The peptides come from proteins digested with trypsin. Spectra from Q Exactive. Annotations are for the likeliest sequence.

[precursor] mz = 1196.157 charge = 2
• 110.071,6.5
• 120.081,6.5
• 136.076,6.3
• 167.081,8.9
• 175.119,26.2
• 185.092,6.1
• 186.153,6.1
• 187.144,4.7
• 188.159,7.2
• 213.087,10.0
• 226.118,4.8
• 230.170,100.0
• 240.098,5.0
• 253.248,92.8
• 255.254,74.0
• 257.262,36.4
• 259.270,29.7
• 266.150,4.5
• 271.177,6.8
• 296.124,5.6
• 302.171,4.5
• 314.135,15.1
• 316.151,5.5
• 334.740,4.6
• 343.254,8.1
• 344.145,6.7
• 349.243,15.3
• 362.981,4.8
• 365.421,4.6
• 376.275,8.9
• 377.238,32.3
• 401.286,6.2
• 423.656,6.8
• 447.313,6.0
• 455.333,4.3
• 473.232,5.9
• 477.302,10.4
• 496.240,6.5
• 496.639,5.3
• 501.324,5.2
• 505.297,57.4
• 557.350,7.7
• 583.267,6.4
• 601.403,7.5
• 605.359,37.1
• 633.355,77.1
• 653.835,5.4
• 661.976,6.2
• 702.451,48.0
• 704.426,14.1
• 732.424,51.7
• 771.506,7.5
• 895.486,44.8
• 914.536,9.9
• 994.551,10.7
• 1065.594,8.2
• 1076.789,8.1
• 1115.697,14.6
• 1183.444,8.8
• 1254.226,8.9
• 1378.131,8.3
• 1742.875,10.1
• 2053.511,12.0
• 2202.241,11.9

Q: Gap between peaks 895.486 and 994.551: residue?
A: Between the peaks lies a gap of 99.065, matching valine (V), for which the residue mass is 99.068.

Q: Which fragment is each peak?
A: 175.119: y1 +R, 401.286: y3 +IL, 601.403: y5 +IS, 702.451: y6 +T, 914.536: y8 +PD, 377.238: b1 +[TMT6plex]-F, 505.297: b2 +Q, 633.355: b3 +Q, 732.424: b4 +V, 895.486: b5 +Y, 994.551: b6 +V, 1065.594: b7 +A, 271.177: y2-NH3, 349.243: a1, 477.302: a2, 605.359: a3, 704.426: a4, 167.081: int. PS-H2O, 185.092: int. PS, 213.087: int. PD, 296.124: int. EPS-H2O, 302.171: int. TIS, 314.135: int. EPS, 496.240: int. PSVPD, 120.081: F immonium, 136.076: Y immonium, 230.170: cleaved tag

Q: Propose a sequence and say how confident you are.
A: [TMT6plex]-FQQVYVAEPSVPDTISILR
Confidence: confident